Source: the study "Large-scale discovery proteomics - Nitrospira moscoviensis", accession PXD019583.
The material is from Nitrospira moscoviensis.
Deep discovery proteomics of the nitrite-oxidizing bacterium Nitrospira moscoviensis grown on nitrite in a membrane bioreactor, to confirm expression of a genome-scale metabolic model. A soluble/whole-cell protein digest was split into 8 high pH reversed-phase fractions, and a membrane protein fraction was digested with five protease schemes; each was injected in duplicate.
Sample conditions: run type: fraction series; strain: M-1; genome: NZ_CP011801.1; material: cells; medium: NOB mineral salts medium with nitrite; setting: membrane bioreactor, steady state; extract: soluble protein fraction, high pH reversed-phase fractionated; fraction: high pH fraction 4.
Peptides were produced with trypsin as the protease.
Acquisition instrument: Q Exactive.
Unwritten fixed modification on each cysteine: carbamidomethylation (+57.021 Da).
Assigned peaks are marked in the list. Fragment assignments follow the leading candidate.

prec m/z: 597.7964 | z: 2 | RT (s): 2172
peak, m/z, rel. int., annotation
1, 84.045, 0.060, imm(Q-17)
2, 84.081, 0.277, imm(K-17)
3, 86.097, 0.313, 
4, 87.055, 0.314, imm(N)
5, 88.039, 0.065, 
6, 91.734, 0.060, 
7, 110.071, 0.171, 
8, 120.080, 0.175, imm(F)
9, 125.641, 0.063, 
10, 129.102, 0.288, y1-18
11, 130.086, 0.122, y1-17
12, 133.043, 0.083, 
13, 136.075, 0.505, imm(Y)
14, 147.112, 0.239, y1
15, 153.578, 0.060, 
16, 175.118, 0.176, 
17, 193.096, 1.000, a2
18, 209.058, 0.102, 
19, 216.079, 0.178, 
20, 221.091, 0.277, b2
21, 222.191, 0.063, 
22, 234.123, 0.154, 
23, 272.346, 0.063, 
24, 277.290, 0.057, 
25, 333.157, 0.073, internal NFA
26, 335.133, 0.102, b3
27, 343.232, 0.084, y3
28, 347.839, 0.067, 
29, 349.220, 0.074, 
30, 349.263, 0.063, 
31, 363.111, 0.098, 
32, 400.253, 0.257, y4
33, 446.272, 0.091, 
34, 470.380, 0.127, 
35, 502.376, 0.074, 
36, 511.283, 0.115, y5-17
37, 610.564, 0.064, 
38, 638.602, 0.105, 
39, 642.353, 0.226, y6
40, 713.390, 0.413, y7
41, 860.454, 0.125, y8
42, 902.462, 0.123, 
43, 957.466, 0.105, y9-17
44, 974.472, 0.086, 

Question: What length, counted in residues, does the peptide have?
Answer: Length: 11 residues.

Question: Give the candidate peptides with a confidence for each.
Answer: GYNFANQGPVK
Probability correct: 99%
Competing matches: -

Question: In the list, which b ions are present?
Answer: b2 and b3.